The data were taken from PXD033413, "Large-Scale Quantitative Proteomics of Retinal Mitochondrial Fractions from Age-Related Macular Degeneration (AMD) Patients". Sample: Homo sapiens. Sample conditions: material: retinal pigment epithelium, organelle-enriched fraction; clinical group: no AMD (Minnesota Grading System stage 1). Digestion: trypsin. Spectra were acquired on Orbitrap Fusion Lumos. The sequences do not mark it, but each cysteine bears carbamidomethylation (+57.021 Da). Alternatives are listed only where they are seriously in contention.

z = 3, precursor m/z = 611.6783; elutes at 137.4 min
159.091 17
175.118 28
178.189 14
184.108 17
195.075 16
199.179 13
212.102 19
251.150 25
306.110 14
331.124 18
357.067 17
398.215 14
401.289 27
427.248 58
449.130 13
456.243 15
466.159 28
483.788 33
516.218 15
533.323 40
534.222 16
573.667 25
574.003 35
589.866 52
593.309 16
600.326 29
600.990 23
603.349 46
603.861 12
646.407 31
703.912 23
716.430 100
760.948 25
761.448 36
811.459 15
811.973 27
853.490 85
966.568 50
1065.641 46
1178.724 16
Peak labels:
175.118,y1 +R
401.289,y3 +LI
603.349,y5 +SD
716.430,y6 +L
853.490,y7 +H
427.248,y7^2+
966.568,y8 +L
483.788,y8^2+
1065.641,y9 +V
533.323,y9^2+
1178.724,y10 +L
589.866,y10^2+
646.407,y11^2+ +L
703.912,y12^2+ +D
760.948,y13^2+ +N
811.459,y14^2+ +T
573.667,y15^3+ +P
212.102,b2 +NP
195.075,b2-17
184.108,a2
251.150,int. LH
331.124,int. TND
456.243,int. NDLL
574.003,y15^3+ 13C
761.448,y13^2+ 13C
Proposed sequence: NPTNDLLVLHLSDLIR (0.99)
Chemical formula: C81H137N23O25
Monoisotopic mass: 1832.0156 Da
Precursor error: -1.4 ppm
Cleavages seen: 13 of 15
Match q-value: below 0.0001
Organism: Homo sapiens
Observed mass: 1832.013 Da
Residues the ladder does not order: S12-D13